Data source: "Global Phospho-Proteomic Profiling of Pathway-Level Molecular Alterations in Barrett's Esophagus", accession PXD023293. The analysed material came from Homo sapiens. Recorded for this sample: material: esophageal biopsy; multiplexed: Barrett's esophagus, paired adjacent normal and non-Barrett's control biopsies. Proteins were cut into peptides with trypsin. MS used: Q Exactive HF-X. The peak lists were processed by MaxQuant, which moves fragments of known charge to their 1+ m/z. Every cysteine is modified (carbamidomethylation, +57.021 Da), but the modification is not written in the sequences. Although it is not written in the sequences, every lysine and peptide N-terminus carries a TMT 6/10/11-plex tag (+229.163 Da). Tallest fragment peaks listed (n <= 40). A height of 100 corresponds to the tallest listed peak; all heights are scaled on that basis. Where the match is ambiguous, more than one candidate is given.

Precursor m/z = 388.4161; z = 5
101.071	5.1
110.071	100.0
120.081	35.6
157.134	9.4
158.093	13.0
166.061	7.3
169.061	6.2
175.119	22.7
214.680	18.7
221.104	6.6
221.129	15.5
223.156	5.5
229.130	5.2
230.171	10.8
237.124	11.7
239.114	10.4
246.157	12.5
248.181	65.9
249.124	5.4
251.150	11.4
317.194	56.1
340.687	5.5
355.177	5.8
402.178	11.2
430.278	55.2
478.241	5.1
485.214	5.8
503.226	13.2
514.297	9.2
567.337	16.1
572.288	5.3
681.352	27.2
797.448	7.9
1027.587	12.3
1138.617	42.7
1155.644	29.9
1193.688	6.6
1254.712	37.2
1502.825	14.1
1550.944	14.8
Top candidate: NAIHTFVQSGSHLAAR (90%)
Mods: only the fixed ones
Molecular formula: C82[13C]4H137N26[15N]O24
Theoretical neutral mass: 1937.0434 Da
Precursor error: +0.4 ppm
Share of listed intensity explained: 51%
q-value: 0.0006
Protein match: Catalase (CAT, P04040)
Protein's organism: Homo sapiens
Observed mass: 1937.044 Da
What each peak is: imm. H = 110.07 | y3 = 317.19 | y4 = 430.28 | imm. F = 120.08 | y1 = 175.12 | y5 = 567.34 | internal TF-CO = 221.13 | y1-NH3 = 158.09 | y2 = 246.16 | internal IH = 251.15 | tag ion = 230.17 | internal HT = 239.11 | internal HT-H2O = 221.10 | internal IH-CO = 223.16 | internal TF = 249.12 | y2-NH3 = 229.13 | imm. Q = 101.07